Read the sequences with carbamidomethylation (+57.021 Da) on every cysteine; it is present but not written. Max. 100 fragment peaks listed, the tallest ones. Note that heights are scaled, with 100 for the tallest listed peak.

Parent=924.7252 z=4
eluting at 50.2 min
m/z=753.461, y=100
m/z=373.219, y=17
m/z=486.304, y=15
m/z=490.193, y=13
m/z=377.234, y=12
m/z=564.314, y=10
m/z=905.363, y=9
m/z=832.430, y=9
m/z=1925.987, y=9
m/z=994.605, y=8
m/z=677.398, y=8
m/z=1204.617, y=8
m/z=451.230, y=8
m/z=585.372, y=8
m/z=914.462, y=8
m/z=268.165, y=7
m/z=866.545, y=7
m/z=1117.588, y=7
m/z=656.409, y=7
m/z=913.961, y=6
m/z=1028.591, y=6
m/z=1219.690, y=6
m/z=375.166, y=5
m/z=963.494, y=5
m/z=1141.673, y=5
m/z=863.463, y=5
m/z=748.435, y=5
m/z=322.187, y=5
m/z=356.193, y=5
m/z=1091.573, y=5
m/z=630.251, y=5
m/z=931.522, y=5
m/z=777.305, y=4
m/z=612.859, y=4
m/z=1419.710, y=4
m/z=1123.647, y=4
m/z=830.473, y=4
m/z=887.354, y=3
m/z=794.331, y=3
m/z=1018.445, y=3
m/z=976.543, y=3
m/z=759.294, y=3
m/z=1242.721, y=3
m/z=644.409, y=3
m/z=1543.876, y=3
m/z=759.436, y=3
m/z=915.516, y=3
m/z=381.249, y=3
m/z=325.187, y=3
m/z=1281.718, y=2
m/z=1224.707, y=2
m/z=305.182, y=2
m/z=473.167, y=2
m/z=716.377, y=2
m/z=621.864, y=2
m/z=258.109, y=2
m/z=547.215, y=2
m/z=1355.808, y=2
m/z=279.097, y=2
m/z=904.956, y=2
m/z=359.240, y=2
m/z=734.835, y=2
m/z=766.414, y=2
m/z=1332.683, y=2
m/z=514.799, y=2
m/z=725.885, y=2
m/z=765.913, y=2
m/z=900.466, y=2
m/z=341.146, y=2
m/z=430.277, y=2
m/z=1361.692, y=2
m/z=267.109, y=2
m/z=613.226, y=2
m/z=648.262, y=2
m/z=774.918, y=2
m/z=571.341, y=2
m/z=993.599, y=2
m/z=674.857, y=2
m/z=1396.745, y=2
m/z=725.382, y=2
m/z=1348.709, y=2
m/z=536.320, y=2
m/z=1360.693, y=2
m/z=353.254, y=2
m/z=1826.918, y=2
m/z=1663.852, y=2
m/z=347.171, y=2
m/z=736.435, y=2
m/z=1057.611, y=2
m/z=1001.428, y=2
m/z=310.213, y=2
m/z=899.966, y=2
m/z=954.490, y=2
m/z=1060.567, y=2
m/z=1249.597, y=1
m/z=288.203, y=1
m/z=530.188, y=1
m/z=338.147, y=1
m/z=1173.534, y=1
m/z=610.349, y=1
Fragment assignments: int. EQ (258.109); int. HE (267.109); int. PAV (268.165); int. DY (279.097); int. VLP (310.213); b3 (322.187); int. AHE (338.147); y3-NH3 (356.193); y3 (373.219); int. PNY (375.166); y7++ (377.234); int. IPAV (381.249); b4 (451.230); y4 (486.304); int. PNYD (490.193); a5 (536.320); int. PNYDG (547.215); b5 (564.314); y5 (585.372); int. PNYDGT (648.262); y6 (656.409); b12++ (674.857); b6 (677.398); b13-H2O++ (716.377); b13++ (725.382); b13++ M+1 (725.885); y7-NH3 (736.435); b7 (748.435); y7 (753.461); b14-H2O++ (765.913); b14-H2O++ M+1 (766.414); b14++ (774.918); b15++ (832.430); b8 (863.463); y8 (866.545); b16-H2O++ (904.956); b16++ (913.961); b16++ M+1 (914.462); b17-H2O++ (954.490); b17++ (963.494); b9 (976.543); y9 (994.605); b10 (1091.573); y10 (1123.647); y12 (1281.718); b12 (1348.709); y13 (1396.745); b15 (1663.852); b16 (1826.918); b17 (1925.987)
Likeliest peptide: IAHELLADLDKETVDYVPNYDGTEQIPAVLPTR (confidence 0.99)
Modifications: none | Calculated monoisotopic mass: 3694.8730 Da | Precursor error: -0.4 ppm | Bonds covered: 24 of 32 | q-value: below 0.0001 | Protein match: DNA gyrase subunit A (gyrA, B6EN41) | Location: 136-168 | Organism: Aliivibrio salmonicida | Order taken from the database: I1-H3, K11-E12, P18-Y20, G22-T23, P31-R33

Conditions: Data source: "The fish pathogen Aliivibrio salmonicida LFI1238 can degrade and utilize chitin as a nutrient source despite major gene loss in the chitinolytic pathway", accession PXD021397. The biological source of the sample is Aliivibrio salmonicida LFI1238. Experimental condition: strain: LFI1238; medium: minimal medium with 1% beta-chitin as sole carbon source; time: mid-exponential phase. Protease for the digest: trypsin. Mass spectrometer: Q Exactive. Fragmentation method: HCD.